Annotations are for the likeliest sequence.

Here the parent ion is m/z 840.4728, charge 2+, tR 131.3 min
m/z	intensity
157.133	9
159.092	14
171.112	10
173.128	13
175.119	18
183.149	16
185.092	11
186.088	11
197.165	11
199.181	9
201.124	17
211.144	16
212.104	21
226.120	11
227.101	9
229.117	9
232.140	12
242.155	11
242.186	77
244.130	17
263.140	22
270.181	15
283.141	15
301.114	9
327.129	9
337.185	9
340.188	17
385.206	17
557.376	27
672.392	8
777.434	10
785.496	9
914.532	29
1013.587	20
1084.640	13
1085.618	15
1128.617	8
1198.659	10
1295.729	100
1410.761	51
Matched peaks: 175.12 y1, 232.14 y2, 557.38 y5, 672.39 y6, 785.50 y7, 914.53 y8, 1013.59 y9, 1084.64 y10, 1198.66 y11, 1295.73 y12, 1410.76 y13, 171.11 b1, 270.18 b2, 385.21 b3, 242.19 a2, 186.09 int(NA), 201.12 int(VE-CO), 212.10 int(PN), 229.12 int(VE), 283.14 int(PNA), 327.13 int(DPN)
Plausible peptides: {"(cam)-IVDPNAVELDLLVGR": 0.85, "other": 0.15}
Modifications: carbamidomethylation on the N-terminus
Calculated mass: 1678.9254 Da
Error: +3.4 ppm
Cleavages seen: 12 of 14
From protein: Heavy metal cation tricomponent efflux membrane fusion protein NimB (CzcB-like) (nimB, Q1LBD5)
Residues: 213-227
Measured neutral mass: 1678.931 Da
Order not fixed by the main ion series: L11-V13

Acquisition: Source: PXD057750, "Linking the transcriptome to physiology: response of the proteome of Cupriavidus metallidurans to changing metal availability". The sample analysed here came from Cupriavidus metallidurans CH34. Recorded for this sample: medium: Tris-buffered mineral salt medium with sodium gluconate. The proteins underwent trypsin digestion. Fragment spectra were generated by HCD and measured on Orbitrap Exploris 480.